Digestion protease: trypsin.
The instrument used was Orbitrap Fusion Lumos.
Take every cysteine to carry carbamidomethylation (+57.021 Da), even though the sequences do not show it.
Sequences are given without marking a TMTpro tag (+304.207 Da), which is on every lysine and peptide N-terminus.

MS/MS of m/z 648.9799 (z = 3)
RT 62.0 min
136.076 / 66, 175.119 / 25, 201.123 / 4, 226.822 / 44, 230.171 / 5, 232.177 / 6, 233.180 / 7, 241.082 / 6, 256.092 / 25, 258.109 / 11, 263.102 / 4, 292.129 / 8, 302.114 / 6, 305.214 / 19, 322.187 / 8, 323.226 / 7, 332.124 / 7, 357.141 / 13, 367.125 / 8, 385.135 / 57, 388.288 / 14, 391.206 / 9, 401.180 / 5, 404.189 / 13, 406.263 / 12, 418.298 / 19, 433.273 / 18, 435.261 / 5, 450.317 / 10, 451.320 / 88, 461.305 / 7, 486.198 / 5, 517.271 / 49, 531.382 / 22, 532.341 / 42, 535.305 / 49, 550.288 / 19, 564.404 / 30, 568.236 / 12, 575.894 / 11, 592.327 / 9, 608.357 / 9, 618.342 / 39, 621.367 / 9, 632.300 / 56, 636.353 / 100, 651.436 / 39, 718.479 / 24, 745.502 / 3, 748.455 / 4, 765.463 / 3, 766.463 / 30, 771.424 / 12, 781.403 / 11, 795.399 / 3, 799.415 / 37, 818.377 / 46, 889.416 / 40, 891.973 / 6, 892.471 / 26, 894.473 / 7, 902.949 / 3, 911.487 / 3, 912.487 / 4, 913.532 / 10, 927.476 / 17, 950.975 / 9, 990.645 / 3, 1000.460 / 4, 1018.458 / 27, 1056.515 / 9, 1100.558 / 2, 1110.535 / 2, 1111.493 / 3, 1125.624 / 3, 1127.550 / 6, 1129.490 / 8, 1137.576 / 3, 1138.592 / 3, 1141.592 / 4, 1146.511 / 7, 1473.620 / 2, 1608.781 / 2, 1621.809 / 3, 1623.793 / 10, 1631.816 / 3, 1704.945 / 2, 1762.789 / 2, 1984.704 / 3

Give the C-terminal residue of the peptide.
Arginine [R].

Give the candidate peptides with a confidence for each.
1. TETYQEAWDLNDR, probability 99%

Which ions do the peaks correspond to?
136.08: imm Y, 175.12: y1, 258.11: internal QE, 292.13: internal YQ, 302.11: internal WD, 305.21: intact tag, 401.18: y6-NH3++, 404.19: y3, 406.26: b1, 517.27: y4, 535.31: b2, 608.36: a3, 618.34: b3-H2O, 632.30: y5, 636.35: b3, 771.42: a4, 781.40: b4-H2O, 799.42: b4, 818.38: y6, 889.42: y7, 927.48: b5, 1018.46: y8, 1056.52: b6, 1110.54: b7-NH3, 1127.55: b7, 1129.49: y9-NH3, 1146.51: y9

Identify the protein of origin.
NadR/Ttd14 AAA domain-containing protein (Bd2390, Q6MKJ8), residues 141 to 153.

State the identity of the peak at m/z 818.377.
Peak at m/z 818.377, assigned y6: the last 6 residues (WDLNDR), charge 1+.